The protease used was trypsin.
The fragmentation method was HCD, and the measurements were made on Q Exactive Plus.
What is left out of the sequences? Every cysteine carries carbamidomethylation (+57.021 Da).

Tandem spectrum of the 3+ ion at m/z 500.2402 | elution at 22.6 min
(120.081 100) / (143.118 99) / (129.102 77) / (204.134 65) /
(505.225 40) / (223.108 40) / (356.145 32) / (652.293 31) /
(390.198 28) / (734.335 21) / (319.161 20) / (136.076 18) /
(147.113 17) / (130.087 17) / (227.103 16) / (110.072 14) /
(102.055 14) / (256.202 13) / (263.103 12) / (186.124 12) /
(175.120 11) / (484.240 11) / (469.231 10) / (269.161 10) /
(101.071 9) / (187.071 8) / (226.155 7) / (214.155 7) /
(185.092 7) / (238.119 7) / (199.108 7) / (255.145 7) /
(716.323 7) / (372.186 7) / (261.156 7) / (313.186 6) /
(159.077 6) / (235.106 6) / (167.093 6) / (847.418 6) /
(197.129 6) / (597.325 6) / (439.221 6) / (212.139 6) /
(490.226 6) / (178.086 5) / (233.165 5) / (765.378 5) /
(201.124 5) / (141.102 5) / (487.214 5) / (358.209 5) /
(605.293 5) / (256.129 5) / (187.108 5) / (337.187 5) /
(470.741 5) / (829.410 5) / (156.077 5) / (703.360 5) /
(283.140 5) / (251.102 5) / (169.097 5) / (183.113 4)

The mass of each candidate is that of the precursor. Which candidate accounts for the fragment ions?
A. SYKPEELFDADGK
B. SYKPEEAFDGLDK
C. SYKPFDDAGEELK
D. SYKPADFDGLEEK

SYKPEELFDADGK, labeled A.

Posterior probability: 99%
Peaks accounted for:
Imm-E	102.055
Imm-F	120.081
y1-H2O	129.102
y1-NH3	130.087
Imm-Y	136.076
y1	147.113
internal DA-CO	159.077
y2-H2O	186.124
internal DA	187.071
y2-NH3	187.108
internal PE-CO	199.108
y2	204.134
a2	223.108
internal KP	226.155
internal PE	227.103
internal FD-CO	235.106
b2	251.102
internal FD	263.103
y3	319.161
internal PEE	356.145
y4-H2O	372.186
y4	390.198
internal PEEL	469.231
internal KPEE	484.240
y5-H2O	487.214
y5	505.225
b5	605.293
y6	652.293
b6-H2O	716.323
b6	734.335
y7	765.378
b7-H2O	829.410
b7	847.418